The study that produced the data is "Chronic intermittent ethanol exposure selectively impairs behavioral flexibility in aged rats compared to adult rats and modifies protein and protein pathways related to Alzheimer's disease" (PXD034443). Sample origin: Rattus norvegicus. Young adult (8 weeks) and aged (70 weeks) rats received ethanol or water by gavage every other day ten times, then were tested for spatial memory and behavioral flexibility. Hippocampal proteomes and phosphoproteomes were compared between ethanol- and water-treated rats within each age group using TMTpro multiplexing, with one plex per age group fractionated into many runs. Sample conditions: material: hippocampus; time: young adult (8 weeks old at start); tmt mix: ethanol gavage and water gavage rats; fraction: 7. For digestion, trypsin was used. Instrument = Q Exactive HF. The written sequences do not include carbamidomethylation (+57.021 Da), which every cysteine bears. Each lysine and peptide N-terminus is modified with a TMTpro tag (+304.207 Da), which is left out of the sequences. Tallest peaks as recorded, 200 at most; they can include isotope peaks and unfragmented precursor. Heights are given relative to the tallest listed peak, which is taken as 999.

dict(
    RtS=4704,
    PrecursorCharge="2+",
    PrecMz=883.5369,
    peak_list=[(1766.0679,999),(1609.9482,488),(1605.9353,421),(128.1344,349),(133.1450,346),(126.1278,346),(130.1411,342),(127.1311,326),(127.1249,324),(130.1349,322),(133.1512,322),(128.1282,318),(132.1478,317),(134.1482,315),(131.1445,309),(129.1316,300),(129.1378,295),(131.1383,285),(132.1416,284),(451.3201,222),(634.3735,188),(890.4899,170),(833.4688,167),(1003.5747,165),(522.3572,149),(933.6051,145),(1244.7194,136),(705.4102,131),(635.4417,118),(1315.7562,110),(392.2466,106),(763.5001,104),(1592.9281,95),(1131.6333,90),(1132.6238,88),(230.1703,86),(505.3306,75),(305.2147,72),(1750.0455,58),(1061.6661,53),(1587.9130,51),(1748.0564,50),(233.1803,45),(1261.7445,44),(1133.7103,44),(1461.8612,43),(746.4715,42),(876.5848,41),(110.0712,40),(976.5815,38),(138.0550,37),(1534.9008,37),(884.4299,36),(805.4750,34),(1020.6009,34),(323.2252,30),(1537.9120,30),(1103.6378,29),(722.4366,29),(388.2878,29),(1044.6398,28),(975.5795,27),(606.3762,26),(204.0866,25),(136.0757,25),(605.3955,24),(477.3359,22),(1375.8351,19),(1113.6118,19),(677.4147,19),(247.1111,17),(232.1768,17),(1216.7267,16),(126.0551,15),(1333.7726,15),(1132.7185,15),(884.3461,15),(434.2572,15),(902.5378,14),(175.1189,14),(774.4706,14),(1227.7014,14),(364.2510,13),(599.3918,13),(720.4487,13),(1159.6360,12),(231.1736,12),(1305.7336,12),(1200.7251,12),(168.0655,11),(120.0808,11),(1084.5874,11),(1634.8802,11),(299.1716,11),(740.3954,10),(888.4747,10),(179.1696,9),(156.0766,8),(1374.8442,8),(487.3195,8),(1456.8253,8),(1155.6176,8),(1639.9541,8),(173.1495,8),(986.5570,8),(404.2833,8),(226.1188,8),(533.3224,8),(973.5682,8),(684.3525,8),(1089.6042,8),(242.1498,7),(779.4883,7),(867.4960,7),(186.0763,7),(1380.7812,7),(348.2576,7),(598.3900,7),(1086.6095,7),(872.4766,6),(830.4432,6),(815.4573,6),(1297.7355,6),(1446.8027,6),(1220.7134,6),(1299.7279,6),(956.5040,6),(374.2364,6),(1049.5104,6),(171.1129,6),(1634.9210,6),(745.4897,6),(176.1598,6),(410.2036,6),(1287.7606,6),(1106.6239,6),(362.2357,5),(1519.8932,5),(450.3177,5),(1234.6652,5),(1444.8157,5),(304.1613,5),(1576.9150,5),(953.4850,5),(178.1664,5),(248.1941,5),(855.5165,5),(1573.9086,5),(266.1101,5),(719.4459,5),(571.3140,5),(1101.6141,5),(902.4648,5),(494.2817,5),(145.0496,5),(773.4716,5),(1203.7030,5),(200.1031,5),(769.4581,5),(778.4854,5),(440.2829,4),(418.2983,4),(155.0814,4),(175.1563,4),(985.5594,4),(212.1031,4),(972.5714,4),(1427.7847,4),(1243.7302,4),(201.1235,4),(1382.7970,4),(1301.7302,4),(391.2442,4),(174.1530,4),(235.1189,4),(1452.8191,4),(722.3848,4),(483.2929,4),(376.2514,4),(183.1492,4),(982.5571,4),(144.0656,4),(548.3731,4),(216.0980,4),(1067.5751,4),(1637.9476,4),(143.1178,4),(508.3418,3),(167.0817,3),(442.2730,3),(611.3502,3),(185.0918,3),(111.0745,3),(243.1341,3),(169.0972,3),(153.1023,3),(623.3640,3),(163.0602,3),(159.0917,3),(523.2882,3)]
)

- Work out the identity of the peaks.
  - tag reporter, 126.1278
- tag reporter, 127.1249
- tag reporter, 127.1311
- tag reporter, 128.1282
- tag reporter, 128.1344
- tag reporter, 129.1316
- tag reporter, 129.1378
- tag reporter, 130.1349
- tag reporter, 130.1411
- tag reporter, 131.1383
- tag reporter, 131.1445
- tag reporter, 132.1416
- tag reporter, 132.1478
- tag reporter, 133.1450
- tag reporter, 133.1512
- tag reporter, 134.1482
- int GL-CO, 143.1178
- int GL, 171.1129
- int AQ, 200.1031
- int LQ, 242.1498
- int LE, 243.1341
- int QGL, 299.1716
- intact tag, 305.2147
- a1, 364.2510
- b1, 392.2466
- y1, 451.3201
- a2, 477.3359
- b2-H2O, 487.3195
- b2, 505.3306
- y2, 522.3572
- a3, 606.3762
- b3, 634.3735
- y3, 635.4417
- a4, 677.4147
- b4, 705.4102
- y4-H2O, 745.4897
- y4-NH3, 746.4715
- y4, 763.5001
- a5, 805.4750
- b5-H2O, 815.4573
- b5, 833.4688
- b6-H2O, 872.4766
- y5, 876.5848
- b6, 890.4899
- y6, 933.6051
- a7, 975.5795
- b7-H2O, 985.5594
- b7-NH3, 986.5570
- b7, 1003.5747
- y7-NH3, 1044.6398
- y7, 1061.6661
- a8, 1103.6378
- b8, 1131.6333
- a9, 1216.7267
- b9-NH3, 1227.7014
- y9-H2O, 1243.7302
- b9, 1244.7194
- y9, 1261.7445
- a10, 1287.7606
- b10-H2O, 1297.7355
- b10, 1315.7562
- prec, 1766.0679

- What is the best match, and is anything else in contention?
  SLEAQGLQLAK, probability 99%